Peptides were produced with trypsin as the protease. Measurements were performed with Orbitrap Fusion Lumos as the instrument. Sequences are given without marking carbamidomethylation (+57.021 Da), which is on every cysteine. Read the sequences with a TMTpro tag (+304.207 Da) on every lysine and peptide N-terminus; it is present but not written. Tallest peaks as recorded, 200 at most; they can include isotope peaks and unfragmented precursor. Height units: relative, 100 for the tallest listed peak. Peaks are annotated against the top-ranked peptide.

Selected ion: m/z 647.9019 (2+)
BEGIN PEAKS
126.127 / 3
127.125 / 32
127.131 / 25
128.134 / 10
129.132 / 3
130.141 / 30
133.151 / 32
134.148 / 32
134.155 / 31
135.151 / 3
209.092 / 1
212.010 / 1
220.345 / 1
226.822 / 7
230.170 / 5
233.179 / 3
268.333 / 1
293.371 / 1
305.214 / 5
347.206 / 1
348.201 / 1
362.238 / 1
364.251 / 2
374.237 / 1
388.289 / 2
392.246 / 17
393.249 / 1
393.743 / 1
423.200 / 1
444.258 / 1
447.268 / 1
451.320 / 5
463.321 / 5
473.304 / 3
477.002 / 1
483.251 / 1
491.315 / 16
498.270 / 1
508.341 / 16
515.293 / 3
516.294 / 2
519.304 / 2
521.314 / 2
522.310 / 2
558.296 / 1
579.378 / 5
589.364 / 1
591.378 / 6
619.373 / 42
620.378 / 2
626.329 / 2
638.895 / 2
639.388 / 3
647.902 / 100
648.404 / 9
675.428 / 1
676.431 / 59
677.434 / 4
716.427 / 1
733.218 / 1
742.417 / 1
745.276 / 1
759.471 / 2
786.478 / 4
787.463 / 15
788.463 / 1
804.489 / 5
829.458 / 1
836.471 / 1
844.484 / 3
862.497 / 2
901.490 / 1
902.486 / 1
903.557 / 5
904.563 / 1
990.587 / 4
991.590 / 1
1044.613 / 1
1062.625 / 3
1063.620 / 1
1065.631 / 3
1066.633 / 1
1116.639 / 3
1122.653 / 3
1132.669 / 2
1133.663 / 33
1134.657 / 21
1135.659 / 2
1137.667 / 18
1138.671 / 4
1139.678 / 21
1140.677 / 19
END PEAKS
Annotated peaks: tag reporter (126.127), tag reporter (127.125), tag reporter (127.131), tag reporter (128.134), tag reporter (129.132), tag reporter (130.141), tag reporter (133.151), tag reporter (134.148), tag reporter (134.155), tag reporter (135.151), whole tag (305.214), a1 (364.251), b1 (392.246), b1 13C (393.249), y1 (451.320), a2 (463.321), b2-H2O (473.304), b2 (491.315), y2 (508.341), y3 (579.378), a3 (591.378), b3 (619.373), b3 13C (620.378), p-H2O++ (638.895), p-NH3++ (639.388), p++ (647.902), p++ 13C (648.404), y4 (676.431), y4 13C (677.434), b4 (716.427), a5 (759.471), b5 (787.463), b5 13C (788.463), y5 (804.489), b6 (844.484), y6 (903.557), y6 13C (904.563)
Possible peptides:
1. SVQPAGK, very high
Mods: only the fixed ones
Calculated monoisotopic mass: 1293.7902 Da
Mass error: -0.7 ppm
Matched intensity: 74%
Backbone bonds with an ion: 6 of 6
Observed mass: 1293.789 Da
Order not fixed by the main ion series: none